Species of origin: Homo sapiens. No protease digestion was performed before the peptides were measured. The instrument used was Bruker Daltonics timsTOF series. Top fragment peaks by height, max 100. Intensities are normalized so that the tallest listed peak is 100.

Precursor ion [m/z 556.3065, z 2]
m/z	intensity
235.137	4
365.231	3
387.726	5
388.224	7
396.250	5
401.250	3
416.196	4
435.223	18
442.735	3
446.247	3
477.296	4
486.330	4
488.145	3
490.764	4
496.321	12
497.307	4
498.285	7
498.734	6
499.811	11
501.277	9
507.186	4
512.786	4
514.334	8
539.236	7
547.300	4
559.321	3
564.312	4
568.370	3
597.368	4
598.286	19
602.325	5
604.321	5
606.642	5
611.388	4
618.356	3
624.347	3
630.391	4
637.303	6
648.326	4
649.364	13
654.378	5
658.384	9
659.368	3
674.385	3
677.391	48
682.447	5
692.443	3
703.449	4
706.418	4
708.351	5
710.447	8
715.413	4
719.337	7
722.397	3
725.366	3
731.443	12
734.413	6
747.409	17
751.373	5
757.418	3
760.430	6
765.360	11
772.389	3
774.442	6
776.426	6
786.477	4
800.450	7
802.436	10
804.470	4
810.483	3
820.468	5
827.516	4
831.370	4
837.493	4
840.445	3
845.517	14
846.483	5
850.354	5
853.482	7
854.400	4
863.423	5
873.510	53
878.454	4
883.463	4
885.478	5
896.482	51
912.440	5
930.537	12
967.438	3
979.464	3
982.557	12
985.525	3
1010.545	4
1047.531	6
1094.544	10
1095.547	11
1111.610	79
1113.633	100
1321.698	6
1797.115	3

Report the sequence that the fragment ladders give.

Precursor m/z 556.3065 at 2+ works out to 1110.598 Da neutral mass.

y ions in order from the C-terminus, measured from water plus a proton (19.018):
y? 435.223: +416.205 = a gap of unknown composition
y? 598.286: +163.063 = Y
y? 896.482: +298.196 = a gap of unknown composition
Between the last y ion and the whole peptide (MH+): 215.12 = maybe K + S; order not shown

We read the b series from the N-terminus, starting from a proton (1.007):
b? 401.250: +400.243 = a gap of unknown composition
b? 514.334: +113.084 = L/I
b? 677.391: +163.057 = Y
b? 774.442: +97.051 = P
b? 873.510: +99.068 = V
b? 930.537: +57.027 = G
From the last b ion to the whole peptide (MH+ - H2O): 163.06 = Y

Between the cleavages of b 401.250 and y 896.482, by the precursor mass: 185.12 = maybe G + K; order not shown

Reading, N- to C-terminus: [215.12 Da][185.12 Da]LYPVGY (unresolved stretches are given as masses). Mass does not tell L from I, so L stands for either.

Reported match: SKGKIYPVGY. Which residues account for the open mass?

SK accounts for the 215.12 gap (calc. 215.127).
GK accounts for the 185.12 gap (calc. 185.116).
Calculated mass 1110.607 Da; observed 1110.598 Da.

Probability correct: 99%
What each peak is: b7++ at 387.726 | b4 at 401.250 | y4 at 435.223 | a5 at 486.330 | b5-H2O at 496.321 | b5-NH3 at 497.307 | y9++ at 512.786 | b5 at 514.334 | parent-H2O++ at 547.300 | y5 at 598.286 | b6-H2O at 659.368 | b6 at 677.391 | b7-NH3 at 757.418 | b7 at 774.442 | a8 at 845.517 | b8 at 873.510 | y8 at 896.482 | b9 at 930.537 | parent at 1111.610